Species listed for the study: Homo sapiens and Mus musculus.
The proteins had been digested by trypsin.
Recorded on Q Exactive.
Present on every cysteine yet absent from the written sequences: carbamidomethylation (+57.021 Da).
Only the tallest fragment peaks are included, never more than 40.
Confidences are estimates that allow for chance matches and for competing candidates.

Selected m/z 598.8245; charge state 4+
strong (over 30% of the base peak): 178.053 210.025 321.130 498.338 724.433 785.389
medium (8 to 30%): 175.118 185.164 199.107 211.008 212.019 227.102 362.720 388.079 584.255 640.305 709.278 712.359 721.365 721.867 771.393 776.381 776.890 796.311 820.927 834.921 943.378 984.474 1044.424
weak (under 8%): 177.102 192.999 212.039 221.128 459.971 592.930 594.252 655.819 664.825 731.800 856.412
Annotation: 175.118 is y1 +R; 498.338 is y4 +PIL; 724.433 is y6 +PE; 362.720 is y6²⁺; 664.825 is b11²⁺; 721.365 is b12²⁺ +I; 785.389 is b13²⁺ +Q; 834.921 is b14²⁺ +V; 655.819 is b11-H2O²⁺; 712.359 is b12-H2O²⁺; 776.381 is b13-H2O²⁺; 721.867 is b12²⁺ 13C
Interpretation: ELGETQRRPCTIQVPEPILR
Confidence: probable, 90%
Theoretical neutral mass: 2391.2693 Da
Precursor mass error: -0.2 ppm
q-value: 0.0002
Measured neutral mass: 2391.269 Da
Residues whose order the peaks leave open: E1-T11, P15-E16, P17-L19